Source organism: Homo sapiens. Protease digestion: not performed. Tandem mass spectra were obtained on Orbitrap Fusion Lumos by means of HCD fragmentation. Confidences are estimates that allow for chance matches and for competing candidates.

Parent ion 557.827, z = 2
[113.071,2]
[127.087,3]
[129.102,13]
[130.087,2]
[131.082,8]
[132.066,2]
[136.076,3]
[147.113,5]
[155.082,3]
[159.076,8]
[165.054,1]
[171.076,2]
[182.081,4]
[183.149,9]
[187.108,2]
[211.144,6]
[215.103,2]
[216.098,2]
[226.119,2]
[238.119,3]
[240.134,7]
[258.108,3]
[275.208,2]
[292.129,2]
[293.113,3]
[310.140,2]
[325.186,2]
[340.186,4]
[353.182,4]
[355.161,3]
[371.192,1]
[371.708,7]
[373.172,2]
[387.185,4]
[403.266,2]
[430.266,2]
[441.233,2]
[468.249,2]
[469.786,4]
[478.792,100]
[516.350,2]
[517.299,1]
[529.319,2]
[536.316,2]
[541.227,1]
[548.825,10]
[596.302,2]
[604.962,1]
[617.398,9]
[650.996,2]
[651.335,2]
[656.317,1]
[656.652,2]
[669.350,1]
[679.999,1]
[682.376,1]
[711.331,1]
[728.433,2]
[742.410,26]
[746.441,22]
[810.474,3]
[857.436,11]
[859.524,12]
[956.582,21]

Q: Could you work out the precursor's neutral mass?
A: Applying (m/z − 1.00728) × 2 yields 1113.639 Da.

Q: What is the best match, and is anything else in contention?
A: GTPLETIQKK
Certainty: almost certain

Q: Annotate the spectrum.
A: 129.102 (y1-H2O+), 130.087 (y1-NH3+), 131.082 (a2+), 147.113 (y1+), 159.076 (b2+), 183.149 (PL-CO internal), 211.144 (PL internal), 238.119 (b3-H2O+), 275.208 (y2+), 340.186 (PLE internal), 403.266 (y3+), 430.266 (y7++), 441.233 (TPLE internal), 469.786 (y8-H2O++), 478.792 (y8++), 516.350 (y4+), 529.319 (y9++), 548.825 (prec-H2O++), 617.398 (y5+), 682.376 (PLETIQ internal), 728.433 (y6-H2O+), 746.441 (y6+), 859.524 (y7+), 956.582 (y8+)
Probable second peptide in the scan: GTVDPQELQK (2+), giving 373.172 (b4+), 517.299 (y4+), 742.410 (y6+), 857.436 (y7+)